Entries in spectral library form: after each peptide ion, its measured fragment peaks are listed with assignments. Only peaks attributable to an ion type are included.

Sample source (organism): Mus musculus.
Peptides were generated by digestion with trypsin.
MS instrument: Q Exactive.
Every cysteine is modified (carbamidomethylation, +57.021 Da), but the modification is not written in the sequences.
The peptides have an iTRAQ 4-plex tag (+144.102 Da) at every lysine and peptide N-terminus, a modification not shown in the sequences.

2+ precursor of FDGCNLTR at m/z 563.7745
mz:112.0870 h:4 id:imm R-NH3; mz:145.1080 h:27 id:tag ion; mz:158.0920 h:9 id:y_1-NH3;
mz:175.1190 h:43 id:y_1; mz:218.0600 h:4 id:internal GC; mz:259.1400 h:9 id:y_2-NH3;
mz:264.1820 h:6 id:a_1; mz:275.0800 h:3 id:internal CN; mz:276.1670 h:7 id:y_2;
mz:292.1770 h:9 id:b_1; mz:332.1020 h:6 id:internal GCN; mz:333.0850 h:3 id:internal DGC;
mz:372.2230 h:4 id:y_3-NH3; mz:389.2510 h:5 id:y_3; mz:407.2050 h:16 id:b_2;
mz:464.2250 h:5 id:b_3; mz:486.2660 h:7 id:y_4-NH3; mz:503.2940 h:7 id:y_4;
mz:554.7680 h:4 id:parent-H2O^2; mz:596.2620 h:7 id:a_4; mz:624.2570 h:10 id:b_4;
mz:663.3220 h:4 id:y_5; mz:703.3190 h:4 id:y_6-NH3; mz:710.3040 h:5 id:a_5;
mz:720.3450 h:100 id:y_6; mz:738.3000 h:41 id:b_5; mz:817.3630 h:3 id:y_7-H2O;
mz:818.3470 h:6 id:y_7-NH3; mz:823.3890 h:4 id:a_6; mz:835.3730 h:60 id:y_7;
mz:851.3840 h:9 id:b_6
Match confidence: 99%

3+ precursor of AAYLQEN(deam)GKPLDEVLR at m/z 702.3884
mz:136.0760 h:40 id:imm Y; mz:145.1080 h:32 id:tag ion; mz:158.0930 h:10 id:y_1-NH3;
mz:175.1190 h:61 id:y_1; mz:188.1500 h:12 id:a_1; mz:216.1460 h:16 id:b_1;
mz:235.1080 h:7 id:internal AY; mz:259.1890 h:7 id:a_2; mz:271.1760 h:7 id:y_2-NH3;
mz:287.1840 h:27 id:b_2; mz:326.1700 h:6 id:internal PLD; mz:330.2250 h:27 id:internal GK;
mz:387.2710 h:15 id:y_3; mz:422.2520 h:36 id:a_3; mz:450.2470 h:62 id:b_3;
mz:455.2130 h:11 id:internal PLDE; mz:516.3140 h:62 id:y_4; mz:535.3390 h:11 id:a_4;
mz:554.2800 h:8 id:internal PLDEV; mz:557.3410 h:7 id:y_8^2; mz:563.3320 h:28 id:b_4;
mz:585.8520 h:89 id:y_9^2; mz:631.3420 h:8 id:y_5; mz:632.8430 h:15 id:b_9^2;
mz:643.3640 h:13 id:y_10^2; mz:691.3910 h:14 id:b_5; mz:763.4050 h:7 id:y_12-NH3^2;
mz:795.4260 h:12 id:b_12^2; mz:820.4350 h:7 id:b_6; mz:828.4610 h:10 id:y_13^2;
mz:841.4780 h:100 id:y_7; mz:859.9460 h:7 id:b_13^2; mz:909.9910 h:7 id:y_14^2;
mz:935.4600 h:15 id:b_7; mz:945.5080 h:10 id:y_15^2; mz:1170.6960 h:18 id:y_9;
mz:1285.7250 h:10 id:y_10; mz:1414.7690 h:6 id:y_11
Match confidence: 99%

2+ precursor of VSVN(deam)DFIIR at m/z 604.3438
mz:120.0810 h:16 id:imm F; mz:145.1080 h:43 id:tag ion; mz:158.0920 h:7 id:y_1-NH3;
mz:175.1190 h:55 id:y_1; mz:187.1080 h:3 id:internal SV; mz:199.1810 h:4 id:internal II-CO;
mz:216.1820 h:15 id:a_1; mz:227.1760 h:3 id:internal II; mz:233.1650 h:3 id:internal FI-CO;
mz:235.1080 h:3 id:internal DF-CO; mz:244.1780 h:14 id:b_1; mz:261.1600 h:5 id:internal FI;
mz:263.1030 h:4 id:internal DF; mz:271.1760 h:18 id:y_2-NH3; mz:288.2030 h:8 id:y_2;
mz:313.2000 h:3 id:b_2-H2O; mz:331.2100 h:9 id:b_2; mz:376.1880 h:4 id:internal DFI;
mz:378.1290 h:8 id:internal N(deam)DF; mz:384.2620 h:3 id:y_3-NH3; mz:401.2870 h:5 id:y_3;
mz:402.2830 h:5 id:a_3; mz:412.2680 h:5 id:b_3-H2O; mz:417.1610 h:7 id:internal SVN(deam)D;
mz:430.2790 h:7 id:b_3; mz:491.2140 h:4 id:internal N(deam)DFI; mz:531.3290 h:3 id:y_4-NH3;
mz:545.3050 h:17 id:b_4; mz:548.3560 h:79 id:y_4; mz:595.3390 h:4 id:parent-H2O^2;
mz:660.3340 h:44 id:b_5; mz:663.3830 h:49 id:y_5; mz:778.4100 h:21 id:y_6;
mz:807.4020 h:27 id:b_6; mz:877.4780 h:14 id:y_7; mz:920.4860 h:7 id:b_7;
mz:946.5000 h:4 id:y_8-H2O; mz:964.5100 h:100 id:y_8
Match confidence: 99%